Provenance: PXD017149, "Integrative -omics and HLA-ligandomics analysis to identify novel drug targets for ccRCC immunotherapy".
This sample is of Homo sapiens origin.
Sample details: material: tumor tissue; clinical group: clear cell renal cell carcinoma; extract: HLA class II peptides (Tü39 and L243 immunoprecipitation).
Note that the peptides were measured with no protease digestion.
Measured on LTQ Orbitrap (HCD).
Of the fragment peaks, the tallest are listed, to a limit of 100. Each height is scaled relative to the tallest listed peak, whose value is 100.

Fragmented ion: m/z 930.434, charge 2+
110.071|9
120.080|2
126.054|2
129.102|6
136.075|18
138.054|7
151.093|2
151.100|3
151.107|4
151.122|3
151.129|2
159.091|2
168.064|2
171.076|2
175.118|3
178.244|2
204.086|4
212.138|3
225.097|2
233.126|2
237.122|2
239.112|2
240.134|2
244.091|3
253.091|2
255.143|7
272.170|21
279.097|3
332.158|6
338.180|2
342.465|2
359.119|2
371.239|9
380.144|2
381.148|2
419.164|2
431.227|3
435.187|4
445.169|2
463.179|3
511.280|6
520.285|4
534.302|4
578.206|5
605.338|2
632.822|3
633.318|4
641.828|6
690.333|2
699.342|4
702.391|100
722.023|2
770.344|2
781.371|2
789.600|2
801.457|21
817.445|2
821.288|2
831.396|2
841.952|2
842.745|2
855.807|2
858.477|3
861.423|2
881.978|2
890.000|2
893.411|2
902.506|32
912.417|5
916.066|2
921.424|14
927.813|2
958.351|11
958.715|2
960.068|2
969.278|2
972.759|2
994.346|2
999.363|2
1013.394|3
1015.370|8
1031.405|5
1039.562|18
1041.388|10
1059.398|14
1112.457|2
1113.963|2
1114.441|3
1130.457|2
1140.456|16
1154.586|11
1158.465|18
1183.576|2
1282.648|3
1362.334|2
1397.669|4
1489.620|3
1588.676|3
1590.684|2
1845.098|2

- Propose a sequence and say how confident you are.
  [-17.0265]-QSTYDQDHTVPAYVPR - 99%

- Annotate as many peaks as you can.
  y6 at 702.391, y8 at 902.506, y2 at 272.170, y7 at 801.457, Y immonium at 136.075, y9 at 1039.562, b10 at 1158.465, b10-H2O at 1140.456, b9 at 1059.398, precursor-H2O++ at 921.424, b8 at 958.351, y10 at 1154.586, b9-H2O at 1041.388, H immonium at 110.071, y3 at 371.239, y2-NH3 at 255.143, internal-PAY at 332.158, y9-H2O++ at 511.280, y11++ at 641.828, b5 at 578.206, a9 at 1031.405, y12++ at 699.342, y12 at 1397.669, y11-NH3++ at 633.318, a4 at 435.187, y4 at 534.302, y9++ at 520.285, y1 at 175.118, b4 at 463.179, y11 at 1282.648, b13 at 1489.620, internal-DQ at 244.091, y11-H2O++ at 632.822, internal-VPAY at 431.227, internal-YD at 279.097, b14 at 1588.676, internal-DH at 253.091, internal-HT at 239.112, y14++ at 831.396, internal-DH-CO at 225.097, internal-QDH at 381.148, internal-TYD at 380.144, internal-DQD at 359.119, y5 at 605.338, b4-H2O at 445.169, y12-H2O++ at 690.333, a2 at 171.076, internal-HTV at 338.180, b7 at 821.288

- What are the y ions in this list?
  y1, y2, y3, y4, y5, y6, y7, y8, y9, y10, y11, y12 and y14.

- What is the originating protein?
  Target of Nesh-SH3 (ABI3BP, Q7Z7G0), residues 223 to 238.